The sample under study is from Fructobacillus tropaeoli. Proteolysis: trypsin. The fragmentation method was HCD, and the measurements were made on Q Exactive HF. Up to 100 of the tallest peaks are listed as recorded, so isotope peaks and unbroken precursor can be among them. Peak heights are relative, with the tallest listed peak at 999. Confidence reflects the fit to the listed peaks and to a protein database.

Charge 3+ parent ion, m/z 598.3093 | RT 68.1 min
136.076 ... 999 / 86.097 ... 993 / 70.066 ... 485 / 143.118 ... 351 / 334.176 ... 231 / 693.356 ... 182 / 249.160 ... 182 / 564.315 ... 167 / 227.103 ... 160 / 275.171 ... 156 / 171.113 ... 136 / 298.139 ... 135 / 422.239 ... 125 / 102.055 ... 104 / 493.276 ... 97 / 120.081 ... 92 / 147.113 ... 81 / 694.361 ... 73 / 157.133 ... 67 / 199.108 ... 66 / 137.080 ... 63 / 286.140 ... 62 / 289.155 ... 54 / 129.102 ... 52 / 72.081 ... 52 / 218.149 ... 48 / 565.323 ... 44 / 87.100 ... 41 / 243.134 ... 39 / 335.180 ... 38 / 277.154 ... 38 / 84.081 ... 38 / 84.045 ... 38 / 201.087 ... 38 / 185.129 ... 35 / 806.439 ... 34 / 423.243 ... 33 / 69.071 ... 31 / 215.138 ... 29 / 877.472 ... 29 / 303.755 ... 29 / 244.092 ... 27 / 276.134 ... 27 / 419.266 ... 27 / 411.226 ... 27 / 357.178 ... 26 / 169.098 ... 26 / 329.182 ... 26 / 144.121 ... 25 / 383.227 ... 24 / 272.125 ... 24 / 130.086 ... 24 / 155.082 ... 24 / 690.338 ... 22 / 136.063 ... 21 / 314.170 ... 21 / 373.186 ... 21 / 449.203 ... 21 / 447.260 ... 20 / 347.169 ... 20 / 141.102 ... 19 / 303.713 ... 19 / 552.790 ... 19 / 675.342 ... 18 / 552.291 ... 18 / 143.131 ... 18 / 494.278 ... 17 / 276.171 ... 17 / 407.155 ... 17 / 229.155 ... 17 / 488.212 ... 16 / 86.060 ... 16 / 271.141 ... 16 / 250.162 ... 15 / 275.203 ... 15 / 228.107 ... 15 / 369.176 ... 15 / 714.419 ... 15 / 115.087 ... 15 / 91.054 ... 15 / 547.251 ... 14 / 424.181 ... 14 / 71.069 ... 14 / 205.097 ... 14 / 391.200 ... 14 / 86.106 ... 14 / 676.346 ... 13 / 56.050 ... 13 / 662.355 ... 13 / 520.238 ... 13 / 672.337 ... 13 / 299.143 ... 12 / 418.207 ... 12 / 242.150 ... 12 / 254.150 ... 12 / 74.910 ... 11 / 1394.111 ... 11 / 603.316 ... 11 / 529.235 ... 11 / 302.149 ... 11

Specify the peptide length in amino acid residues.
The peptide is 18 residues long.

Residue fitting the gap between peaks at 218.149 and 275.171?
Gap: 57.022 | Match: glycine (G) | Residue mass: 57.021

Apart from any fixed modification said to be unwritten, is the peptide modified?
No, there is none to report.

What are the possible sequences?
GLYIGDAPEAIEAAFGAK
Match confidence: 99%

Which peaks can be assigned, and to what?
imm. Y 136.076, imm. L/I 86.097, imm. P 70.066, a2 143.118, b3 334.176, y7 693.356, internal LY-CO 249.160, y6 564.315, internal PE 227.103, y3 275.171, b2 171.113, internal APE 298.139, y4 422.239, imm. E 102.055, y5 493.276, imm. F 120.081, y1 147.113, y7 M+1 694.361, internal AI-CO 157.133, internal PE-CO 199.108, imm. Y M+1 137.080, internal IGD 286.140, y1-H2O 129.102, y2 218.149, y6 M+1 565.323, imm. L/I M+1 87.100, internal IE 243.134, b3 M+1 335.180, internal LY 277.154, imm. K-NH3 84.081, imm. E-H2O 84.045, internal EA 201.087, internal AI 185.129, y8 806.439, y4 M+1 423.243, internal IE-CO 215.138, y9 877.472, internal GDA 244.092, internal AFG 276.134, a4 419.266, internal PEAI 411.226, internal IGDA 357.178, internal AP 169.098, a2 M+1 144.121, internal EAA 272.125, y1-NH3 130.086, internal EAI 314.170, internal YIGD 449.203, b4 447.260, internal AAFG 347.169, internal AP-CO 141.102, y11²⁺ M+1 552.790, y7-H2O 675.342, y11²⁺ 552.291, y5 M+1 494.278, internal LY-CO M+1 250.162, internal PE M+1 228.107, internal APEA 369.176, imm. P M+1 71.069, internal FG 205.097, y7-H2O M+1 676.346, b7-H2O 672.337, internal APE M+1 299.143